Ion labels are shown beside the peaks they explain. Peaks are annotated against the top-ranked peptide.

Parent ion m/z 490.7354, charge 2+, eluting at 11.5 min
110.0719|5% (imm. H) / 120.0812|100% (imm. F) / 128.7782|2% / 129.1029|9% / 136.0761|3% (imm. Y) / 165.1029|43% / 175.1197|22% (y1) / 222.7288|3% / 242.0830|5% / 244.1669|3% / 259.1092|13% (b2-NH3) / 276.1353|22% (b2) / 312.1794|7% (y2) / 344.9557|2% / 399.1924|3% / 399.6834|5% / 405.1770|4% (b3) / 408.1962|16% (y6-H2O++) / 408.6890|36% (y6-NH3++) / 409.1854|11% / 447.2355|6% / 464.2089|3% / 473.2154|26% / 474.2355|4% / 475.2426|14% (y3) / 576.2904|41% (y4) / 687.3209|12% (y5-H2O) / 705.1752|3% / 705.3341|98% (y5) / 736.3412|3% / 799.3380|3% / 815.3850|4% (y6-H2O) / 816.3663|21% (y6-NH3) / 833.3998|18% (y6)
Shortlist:
#1 FQETYHR (0.99)
Formula: C44H61N13O13
Calculated mass: 979.4512 Da
Mass error: +5.2 ppm
Matched intensity: 76%
Cleavages seen: 6 of 6
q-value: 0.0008
Precursor neutral mass: 979.456 Da
Specificity: one end was not made by the enzyme
Order not fixed by the main ion series: none

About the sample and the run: Source species: Desulfofundulus sp. TPOSR. Cell pellets sonicated in Tris-HCl, reduced (DTT), denatured (urea), alkylated (acrylamide), protein aggregation capture on magnetic beads, trypsin digestion, C8 cleanup; nanoLC C18 50 min gradient, Orbitrap Exploris 480 MS/MS, label-free quantification. Sample details: strain: TPOSR (DSM 110707); genome: GCF_011393055.1; material: cells; treatment: lactate (20 mM) as electron donor; time: mid-exponential phase. Digestion protease: trypsin. Spectra were acquired by HCD fragmentation; the instrument was Orbitrap Exploris 480.